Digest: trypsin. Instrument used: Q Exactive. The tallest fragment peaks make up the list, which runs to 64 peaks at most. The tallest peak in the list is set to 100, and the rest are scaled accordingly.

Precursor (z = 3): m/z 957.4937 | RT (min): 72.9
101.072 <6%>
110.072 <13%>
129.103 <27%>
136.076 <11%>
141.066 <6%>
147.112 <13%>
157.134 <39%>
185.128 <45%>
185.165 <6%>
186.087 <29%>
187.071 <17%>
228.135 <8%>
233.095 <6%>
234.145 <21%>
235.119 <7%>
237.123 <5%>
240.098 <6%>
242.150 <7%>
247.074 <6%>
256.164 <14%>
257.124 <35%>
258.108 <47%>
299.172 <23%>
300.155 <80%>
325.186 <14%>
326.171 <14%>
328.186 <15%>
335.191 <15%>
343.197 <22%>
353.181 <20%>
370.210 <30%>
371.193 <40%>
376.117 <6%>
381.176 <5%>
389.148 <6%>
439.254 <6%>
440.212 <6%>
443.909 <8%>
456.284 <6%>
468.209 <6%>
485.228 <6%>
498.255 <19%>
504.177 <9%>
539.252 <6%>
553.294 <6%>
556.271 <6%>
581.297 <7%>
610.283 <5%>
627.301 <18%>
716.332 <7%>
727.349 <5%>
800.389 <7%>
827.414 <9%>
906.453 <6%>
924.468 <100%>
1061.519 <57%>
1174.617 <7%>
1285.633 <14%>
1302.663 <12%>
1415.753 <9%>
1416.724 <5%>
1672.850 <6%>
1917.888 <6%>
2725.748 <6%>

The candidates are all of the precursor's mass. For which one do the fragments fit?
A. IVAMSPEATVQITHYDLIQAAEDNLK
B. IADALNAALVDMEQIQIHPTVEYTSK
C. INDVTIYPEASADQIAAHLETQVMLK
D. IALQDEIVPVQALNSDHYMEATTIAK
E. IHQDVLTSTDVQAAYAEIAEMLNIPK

Best fit: B
Per candidate, the matched b and y ions number 1 for A, 15 for B, 2 for C, 2 for D and 2 for E.

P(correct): 0.99
Fragment matches: 924.468 (y8); 300.155 (b3); 1061.519 (y9); 258.108 (int EQ); 185.128 (b2); 371.193 (b4); 157.134 (a2); 257.124 (int NAA); 370.210 (int QIQ); 186.087 (int NA); 129.103 (y1-H2O); 299.172 (int ALN); 343.197 (a4); 234.145 (y2); 353.181 (b4-H2O); 498.255 (y4); 627.301 (y5); 187.071 (int AD); 328.186 (int LVD); 335.191 (y3); 1285.633 (y11-NH3); 256.164 (int AAL); 147.112 (y1); 110.072 (H immonium); 1302.663 (y11); 136.076 (Y immonium); 504.177 (int DMEQ); 827.414 (y7); 1415.753 (y12); 228.135 (int LN); 1174.617 (y10); 242.150 (int QI); 581.297 (b6-NH3); 235.119 (int HP); 906.453 (y8-H2O); 376.117 (int DME); 101.072 (Q immonium); 1672.850 (y14); 247.074 (int DM); 240.098 (int EQ-H2O); 389.148 (int MEQ)